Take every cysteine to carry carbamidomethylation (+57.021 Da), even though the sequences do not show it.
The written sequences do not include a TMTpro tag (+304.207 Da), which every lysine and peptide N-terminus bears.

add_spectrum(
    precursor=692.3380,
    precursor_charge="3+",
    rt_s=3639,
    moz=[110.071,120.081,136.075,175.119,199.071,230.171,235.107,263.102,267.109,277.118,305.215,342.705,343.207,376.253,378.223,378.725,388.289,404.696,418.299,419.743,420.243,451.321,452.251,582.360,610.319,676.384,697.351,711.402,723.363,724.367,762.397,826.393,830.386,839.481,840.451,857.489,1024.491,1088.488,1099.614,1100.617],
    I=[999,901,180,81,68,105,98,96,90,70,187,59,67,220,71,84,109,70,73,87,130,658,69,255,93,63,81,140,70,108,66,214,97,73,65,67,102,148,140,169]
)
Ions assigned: y1 +K (451.321), y2 +M (582.360), y3 +E (711.402), y4 +E (840.451), b1 +M(ox) (452.251), b3 +TG (610.319), b4 +S (697.351), b5 +E (826.393), b7 +FD (1088.488), b5-64 (762.397), b7-64 (1024.491), int. FD-28 (235.107), int. FD (263.102), int. EF (277.118), immonium F (120.081), tag ion (305.215)
Ranked matches:
- M(ox)TGSEFDFEEMK (high)
Elemental formula: C78[13C]14H141N15[15N]4O30S2
Calculated mass: 2073.9884 Da
Intensity explained: 50%
Bond coverage: 9 of 11
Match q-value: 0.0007
Source protein: Rab GDP dissociation inhibitor beta (GDI2, P50395)
Measured neutral mass: 2073.992 Da
Stretches of unproven order: T2-G3, F6-D7

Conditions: Sample: Homo sapiens. Experimental condition: material: cells. Cleaved with trypsin. Which fragmentation method? HCD.